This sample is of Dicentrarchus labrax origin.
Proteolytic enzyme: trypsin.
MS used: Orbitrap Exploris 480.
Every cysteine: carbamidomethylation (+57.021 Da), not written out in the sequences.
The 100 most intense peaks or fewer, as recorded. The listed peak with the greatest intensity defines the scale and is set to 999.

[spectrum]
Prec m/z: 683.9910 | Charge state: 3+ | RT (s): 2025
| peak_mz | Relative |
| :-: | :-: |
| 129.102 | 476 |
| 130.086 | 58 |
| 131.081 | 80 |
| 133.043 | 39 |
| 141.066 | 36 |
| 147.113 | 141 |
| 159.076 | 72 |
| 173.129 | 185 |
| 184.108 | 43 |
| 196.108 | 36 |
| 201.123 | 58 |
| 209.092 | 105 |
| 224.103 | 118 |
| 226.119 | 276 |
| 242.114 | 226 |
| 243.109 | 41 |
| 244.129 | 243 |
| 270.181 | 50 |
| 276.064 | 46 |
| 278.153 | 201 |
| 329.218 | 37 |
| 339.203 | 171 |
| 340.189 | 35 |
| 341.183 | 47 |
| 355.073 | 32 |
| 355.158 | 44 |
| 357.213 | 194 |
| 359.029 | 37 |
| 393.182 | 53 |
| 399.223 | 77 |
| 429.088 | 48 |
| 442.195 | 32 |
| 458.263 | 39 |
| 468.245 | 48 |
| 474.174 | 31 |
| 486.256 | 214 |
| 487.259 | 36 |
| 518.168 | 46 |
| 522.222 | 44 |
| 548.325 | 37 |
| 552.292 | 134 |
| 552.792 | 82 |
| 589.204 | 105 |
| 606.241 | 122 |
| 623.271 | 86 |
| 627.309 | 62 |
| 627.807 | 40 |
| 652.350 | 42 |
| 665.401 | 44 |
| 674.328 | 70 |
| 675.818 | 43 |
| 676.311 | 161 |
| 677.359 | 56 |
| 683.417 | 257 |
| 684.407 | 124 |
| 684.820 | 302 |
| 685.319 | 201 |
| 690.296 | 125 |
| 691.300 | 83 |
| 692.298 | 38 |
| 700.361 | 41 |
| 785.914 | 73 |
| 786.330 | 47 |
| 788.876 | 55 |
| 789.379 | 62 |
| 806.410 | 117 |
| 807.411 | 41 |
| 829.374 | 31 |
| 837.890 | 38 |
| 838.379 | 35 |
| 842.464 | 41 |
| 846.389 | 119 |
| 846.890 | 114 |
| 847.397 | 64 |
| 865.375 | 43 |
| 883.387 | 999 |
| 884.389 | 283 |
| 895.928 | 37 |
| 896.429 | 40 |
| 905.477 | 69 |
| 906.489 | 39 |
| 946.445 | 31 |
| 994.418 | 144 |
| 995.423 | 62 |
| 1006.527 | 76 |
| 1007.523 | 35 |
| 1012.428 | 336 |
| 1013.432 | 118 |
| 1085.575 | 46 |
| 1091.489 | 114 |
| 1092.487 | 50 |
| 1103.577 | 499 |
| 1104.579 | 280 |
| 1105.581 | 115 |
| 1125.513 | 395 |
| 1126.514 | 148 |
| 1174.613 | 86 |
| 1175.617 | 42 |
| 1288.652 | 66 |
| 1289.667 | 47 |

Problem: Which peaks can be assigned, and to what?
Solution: y1-H2O 129.102 | y1-NH3 130.086 | a2 131.081 | imm C(cam) 133.043 | b2-H2O 141.066 | y1 147.113 | b2 159.076 | b3-H2O 242.114 | b4-H2O 341.183 | internal CQNA 474.174 | internal DCQN 518.168 | y4 548.325 | y9 2+ 552.292 | y9 2+ iso1 552.792 | y5 677.359 | y13 2+ 788.876 | y6-NH3 789.379 | y6 806.410 | y6 iso1 807.411 | y14 2+ 846.389 | y14 2+ iso1 846.890 | y14 2+ iso2 847.397 | y15 2+ 895.928 | y15 2+ iso1 896.429 | y7 905.477 | y16 2+ 946.445 | y8 1006.527 | y8 iso1 1007.523 | y9-H2O 1085.575 | y9 1103.577 | y9 iso1 1104.579 | y9 iso2 1105.581 | y10 1174.613 | y10 iso1 1175.617 | y11 1288.652

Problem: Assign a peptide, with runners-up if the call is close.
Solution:
1. GTTVDCQNAPTVEECLKK [high, 99%]

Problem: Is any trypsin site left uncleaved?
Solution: 1, C-terminal to K17.

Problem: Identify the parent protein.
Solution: Serotransferrin (A0A8C4EL87), residues 397 to 414 (not unique: other genes encoding it, 5).

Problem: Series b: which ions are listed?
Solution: b2.